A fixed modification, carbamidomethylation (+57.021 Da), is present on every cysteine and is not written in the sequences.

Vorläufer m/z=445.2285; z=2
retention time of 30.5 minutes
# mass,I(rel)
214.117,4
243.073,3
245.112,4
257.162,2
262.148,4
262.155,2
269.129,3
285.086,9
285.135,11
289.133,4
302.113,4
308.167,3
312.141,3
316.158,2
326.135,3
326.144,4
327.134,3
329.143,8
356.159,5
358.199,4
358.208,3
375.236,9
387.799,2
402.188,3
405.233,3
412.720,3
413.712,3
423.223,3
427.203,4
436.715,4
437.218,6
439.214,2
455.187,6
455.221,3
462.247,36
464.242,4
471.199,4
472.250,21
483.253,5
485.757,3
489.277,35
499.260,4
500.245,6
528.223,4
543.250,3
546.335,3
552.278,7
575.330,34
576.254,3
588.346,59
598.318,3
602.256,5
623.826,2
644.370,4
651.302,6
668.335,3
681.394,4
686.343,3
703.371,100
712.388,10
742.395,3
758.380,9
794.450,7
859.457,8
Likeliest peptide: WDVNLSR 0.99
Modifications: none; Monoisotopic mass: 888.4454 Da; Precursor mass error: -3.3 ppm; Intensity explained: 47%; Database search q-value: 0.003; Protein's organism: Caulobacter vibrioides
Labelled peaks: 262.148 (y2), 375.236 (y3), 489.277 (y4), 588.346 (y5), 703.371 (y6), 302.113 (b2), 358.208 (y3-NH3), 472.250 (y4-NH3), 686.343 (y6-NH3), 436.715 (prec-NH3 2+), 214.117 (internal-VN), 329.143 (internal-DVN)

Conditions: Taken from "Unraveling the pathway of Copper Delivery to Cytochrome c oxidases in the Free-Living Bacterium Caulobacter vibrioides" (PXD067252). Sample origin: Caulobacter vibrioides NA1000. Recorded for this sample: strain: NA1000; material: whole cells. The digest was prepared with trypsin. What were the spectra measured on? timsTOF Pro.